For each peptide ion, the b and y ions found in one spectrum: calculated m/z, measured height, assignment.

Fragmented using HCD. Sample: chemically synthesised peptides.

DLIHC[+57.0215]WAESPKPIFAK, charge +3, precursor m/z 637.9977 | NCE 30
147.113;44% [y1]
183.113;2% [y3^2]
218.150;17% [y2]
229.118;41% [b2]
342.202;6% [b3]
365.218;11% [y3]
400.755;15% [y7^2]
413.189;2% [b6^2]
444.271;30% [y8^2]
448.708;6% [b7^2]
478.302;2% [y4]
479.261;19% [b4]
508.792;3% [y9^2]
513.229;2% [b8^2]
544.311;3% [y10^2]
575.355;44% [y5]
637.351;10% [y11^2]
639.292;12% [b5]
703.450;6% [y6]
717.366;58% [y12^2]
774.387;11% [b13^2]
785.895;100% [y13^2]
800.503;27% [y7]
825.371;13% [b6]
842.437;20% [y14^2]
847.922;8% [b14^2]
883.440;9% [b15^2]
887.535;15% [y8]
896.408;15% [b7]
1016.578;8% [y9]
1025.451;26% [b8]
1087.615;12% [y10]
1112.483;17% [b9]
1273.694;7% [y11]

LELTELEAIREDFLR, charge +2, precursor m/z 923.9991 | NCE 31
175.119;50% [y1]
243.134;25% [b2]
435.271;100% [y3]
510.285;12% [y8^2]
550.298;12% [y4]
631.349;12% [y10^2]
802.936;25% [y13^2]
1412.727;62% [b12]

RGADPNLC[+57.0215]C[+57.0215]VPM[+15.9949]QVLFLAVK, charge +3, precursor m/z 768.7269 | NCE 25
147.113;8% [y1]
246.181;5% [y2]
249.127;1% [b5^2]
306.148;3% [b6^2]
317.218;7% [y3]
362.690;35% [b7^2]
400.194;11% [b4]
430.302;3% [y4]
442.706;11% [b8^2]
522.721;16% [b9^2]
572.255;12% [b10^2]
577.371;6% [y5]
581.339;100% [y10^2]
611.290;17% [b6]
620.782;2% [b11^2]
630.873;7% [y11^2]
690.455;7% [y6]
724.374;23% [b7]
758.329;2% [b13^2]
789.523;5% [y7]
790.904;1% [y13^2]
807.863;2% [b14^2]
864.405;3% [b15^2]
884.404;15% [b8]
904.467;2% [y15^2]
917.582;7% [y8]
952.993;1% [y16^2]
994.481;4% [b17^2]
1044.435;18% [b9]
1064.617;2% [y9]
1143.503;45% [b10]
1161.670;95% [y10]
1260.738;5% [y11]
1420.769;3% [y12]

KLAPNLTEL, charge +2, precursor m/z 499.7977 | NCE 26
132.102;64% [y1]
242.186;8% [b2]
261.145;22% [y2]
262.663;2% [b5^2]
313.223;44% [b3]
319.205;6% [b6^2]
362.192;15% [y3]
369.729;12% [b7^2]
410.276;2% [b4]
434.250;5% [b8^2]
475.276;3% [y4]
524.319;31% [b5]
637.403;61% [b6]
686.372;36% [y6]
738.451;74% [b7]
757.409;7% [y7]
867.493;100% [b8]